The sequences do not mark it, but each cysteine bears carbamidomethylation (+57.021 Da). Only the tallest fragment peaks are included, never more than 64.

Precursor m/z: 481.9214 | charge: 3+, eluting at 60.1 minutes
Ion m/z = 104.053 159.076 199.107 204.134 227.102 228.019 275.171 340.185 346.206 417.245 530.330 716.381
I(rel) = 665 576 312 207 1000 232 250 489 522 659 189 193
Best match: SAVPELMDALAAAGK, probability 99%
Mass error: -1.1 ppm
Share of listed intensity explained: 92%
Bond coverage: 6 of 14
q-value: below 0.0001
Protein's organism: Caulobacter vibrioides
Residues the ladder does not order: S1-A2, V3-A9, G14-K15
Fragment annotation: immonium M (104.053) | b2 (159.076) | int PE-CO (199.107) | y2 (204.134) | int PE (227.102) | y3 (275.171) | int PEL (340.185) | y4 (346.206) | y5 (417.245) | y6 (530.330)

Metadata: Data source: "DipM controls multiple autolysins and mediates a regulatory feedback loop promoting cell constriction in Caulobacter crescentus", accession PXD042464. The sample under study is from Caulobacter vibrioides. Experimental condition: strain: NA1000 derivative; material: cells; extract: anti-FLAG co-immunoprecipitation after formaldehyde crosslinking. The proteins underwent trypsin digestion. Spectra were acquired by HCD fragmentation; the instrument was Q Exactive Plus.